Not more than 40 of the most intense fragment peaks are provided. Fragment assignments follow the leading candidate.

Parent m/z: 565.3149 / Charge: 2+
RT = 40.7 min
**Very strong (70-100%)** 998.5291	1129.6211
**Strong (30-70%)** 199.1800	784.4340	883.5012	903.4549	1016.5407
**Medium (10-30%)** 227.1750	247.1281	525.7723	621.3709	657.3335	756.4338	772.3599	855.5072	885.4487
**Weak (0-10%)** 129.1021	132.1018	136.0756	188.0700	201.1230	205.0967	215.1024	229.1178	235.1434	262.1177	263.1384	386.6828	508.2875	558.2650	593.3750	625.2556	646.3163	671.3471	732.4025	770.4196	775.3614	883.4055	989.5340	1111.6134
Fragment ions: y(1) +L (132.1018) | y(2) +D (247.1281) | y(5) +HYV (646.3163) | y(6) +E (775.3614) | y(7) +K (903.4549) | y(8) +L (1016.5407) | b(2) +LL (227.1750) | b(5) +KEH (621.3709) | b(6) +Y (784.4340) | b(7) +V (883.5012) | b(8) +D (998.5291) | y(2)-H2O (229.1178) | y(7)-H2O (885.4487) | a(2) (199.1800) | a(5) (593.3750) | a(6) (756.4338) | a(7) (855.5072) | prec (1129.6211) | internal VD (215.1024) | internal YV-CO (235.1434) | internal YV (263.1384) | internal LKEH (508.2875) | internal KEHY (558.2650) | immonium Y (136.0756)
Call: LLKEHYVDL
Chance of being right: 99%
Close rivals: nothing close
Monoisotopic mass: 1128.6179 Da
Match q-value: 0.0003
Protein: Nucleoside diphosphate kinase A (NME1, P15531)
Protein positions: 47-55
Species: Homo sapiens
Observed mass: 1128.615 Da

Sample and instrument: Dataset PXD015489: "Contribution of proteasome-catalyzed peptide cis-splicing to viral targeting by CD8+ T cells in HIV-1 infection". Sample from Homo sapiens. Experimental condition: strain: C8166; material: T cell line cells; treatment: HIV-1 IIIB infection; extract: HLA class I-bound peptides (W6/32 immunoprecipitation). Take into account that no protease digestion was applied to these peptides. Instrument for these spectra: Orbitrap Fusion Lumos.